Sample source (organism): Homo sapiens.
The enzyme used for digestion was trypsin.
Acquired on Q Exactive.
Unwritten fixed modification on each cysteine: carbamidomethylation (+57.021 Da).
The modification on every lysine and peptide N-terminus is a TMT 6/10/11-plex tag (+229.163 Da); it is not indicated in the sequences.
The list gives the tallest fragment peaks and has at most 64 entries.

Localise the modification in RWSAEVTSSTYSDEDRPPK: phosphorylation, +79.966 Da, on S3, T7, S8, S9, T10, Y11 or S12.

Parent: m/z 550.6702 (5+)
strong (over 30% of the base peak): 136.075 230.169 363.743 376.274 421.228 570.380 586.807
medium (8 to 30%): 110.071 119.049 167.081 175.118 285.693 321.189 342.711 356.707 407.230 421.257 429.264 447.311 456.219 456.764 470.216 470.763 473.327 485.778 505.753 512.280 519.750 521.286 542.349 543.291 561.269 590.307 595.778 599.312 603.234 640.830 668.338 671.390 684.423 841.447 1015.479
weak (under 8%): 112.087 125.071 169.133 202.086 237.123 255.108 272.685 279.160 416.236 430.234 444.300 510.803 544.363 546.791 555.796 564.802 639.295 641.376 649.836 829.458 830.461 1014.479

Fits S3, not T7: b5++ at 470.216 and b6++ at 519.750. Placement on S3 fits b5++ at 470.216 and b6++ at 519.750; placement on S8 does not. Judged by b5++ at 470.216 and b6++ at 519.750, the fit is to S3 and not to S9. The modified residue is S3: RWS(ph)AEVTSSTYSDEDRPPK.

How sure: 0.99
Ion assignments:
imm(Y)	136.075
y8++	586.807
y1+	376.274
b5-H3PO4++	421.228
y3+	570.380
whole tag	230.169
y4++	363.743
y7++	543.291
y2+	473.327
b5++	470.216
y6++	485.778
b3-H3PO4++	321.189
b4-H3PO4++	356.707
y9++	668.338
b7-H2O++	561.269
b6++	519.750
b6-H3PO4++	470.763
y5++	421.257
b7-H3PO4++	521.286
y3++	285.693
b5-H3PO4+	841.447
imm(R-NH3)	112.087
b8-H3PO4++	564.802